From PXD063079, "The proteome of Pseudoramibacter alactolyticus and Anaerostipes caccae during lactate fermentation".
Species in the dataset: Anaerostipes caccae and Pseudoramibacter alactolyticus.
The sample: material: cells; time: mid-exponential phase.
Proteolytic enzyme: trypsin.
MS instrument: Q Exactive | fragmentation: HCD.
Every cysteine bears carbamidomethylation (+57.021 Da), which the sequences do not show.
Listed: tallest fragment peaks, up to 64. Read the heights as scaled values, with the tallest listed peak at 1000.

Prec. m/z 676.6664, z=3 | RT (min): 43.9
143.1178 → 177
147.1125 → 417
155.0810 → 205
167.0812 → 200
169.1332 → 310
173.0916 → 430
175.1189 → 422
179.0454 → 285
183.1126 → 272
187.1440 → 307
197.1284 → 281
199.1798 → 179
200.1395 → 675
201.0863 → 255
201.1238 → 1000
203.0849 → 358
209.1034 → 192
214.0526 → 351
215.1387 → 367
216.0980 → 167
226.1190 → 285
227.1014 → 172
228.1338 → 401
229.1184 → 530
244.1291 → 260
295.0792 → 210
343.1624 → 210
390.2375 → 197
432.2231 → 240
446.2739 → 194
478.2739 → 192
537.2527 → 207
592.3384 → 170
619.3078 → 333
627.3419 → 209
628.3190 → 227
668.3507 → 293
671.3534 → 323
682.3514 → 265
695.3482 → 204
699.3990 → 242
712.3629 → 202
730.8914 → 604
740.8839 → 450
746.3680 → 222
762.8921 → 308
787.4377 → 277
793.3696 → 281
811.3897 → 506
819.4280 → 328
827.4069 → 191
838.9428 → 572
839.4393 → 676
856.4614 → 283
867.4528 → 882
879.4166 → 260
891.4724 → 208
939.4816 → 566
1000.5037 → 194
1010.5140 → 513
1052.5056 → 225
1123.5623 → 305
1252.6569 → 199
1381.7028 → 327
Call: M[Oxidation]M[Oxidation]GPVVEELAKEYEGSVK [0.90]
Modifications: oxidation on M1 and oxidation on M2
Theoretical neutral mass: 2026.9591 Da
Error: +9.0 ppm
Share of listed intensity explained: 32%
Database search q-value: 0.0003
Residues the ladder does not order: P4-V5, E8-L9, Y13-E14, G15-V17
Peak identities:
143.1178 → 177 "?"
147.1125 → 417 "y1"
155.0810 → 205 "?"
167.0812 → 200 "?"
169.1332 → 310 "?"
173.0916 → 430 "?"
175.1189 → 422 "?"
179.0454 → 285 "?"
183.1126 → 272 "?"
187.1440 → 307 "?"
197.1284 → 281 "?"
199.1798 → 179 "?"
200.1395 → 675 "?"
201.0863 → 255 "?"
201.1238 → 1000 "?"
203.0849 → 358 "?"
209.1034 → 192 "?"
214.0526 → 351 "?"
215.1387 → 367 "?"
216.0980 → 167 "?"
226.1190 → 285 "int GSV-H2O"
227.1014 → 172 "?"
228.1338 → 401 "?"
229.1184 → 530 "?"
244.1291 → 260 "int GSV"
295.0792 → 210 "b2"
343.1624 → 210 "?"
390.2375 → 197 "y4"
432.2231 → 240 "?"
446.2739 → 194 "?"
478.2739 → 192 "?"
537.2527 → 207 "?"
592.3384 → 170 "?"
619.3078 → 333 "?"
627.3419 → 209 "?"
628.3190 → 227 "?"
668.3507 → 293 "?"
671.3534 → 323 "?"
682.3514 → 265 "y6"
695.3482 → 204 "?"
699.3990 → 242 "?"
712.3629 → 202 "?"
730.8914 → 604 "?"
740.8839 → 450 "y13++"
746.3680 → 222 "?"
762.8921 → 308 "?"
787.4377 → 277 "?"
793.3696 → 281 "y7-H2O"
811.3897 → 506 "y7"
819.4280 → 328 "?"
827.4069 → 191 "?"
838.9428 → 572 "y15++"
839.4393 → 676 "y15++ iso1"
856.4614 → 283 "?"
867.4528 → 882 "y16++"
879.4166 → 260 "?"
891.4724 → 208 "?"
939.4816 → 566 "y8"
1000.5037 → 194 "?"
1010.5140 → 513 "y9"
1052.5056 → 225 "?"
1123.5623 → 305 "?"
1252.6569 → 199 "y11"
1381.7028 → 327 "y12"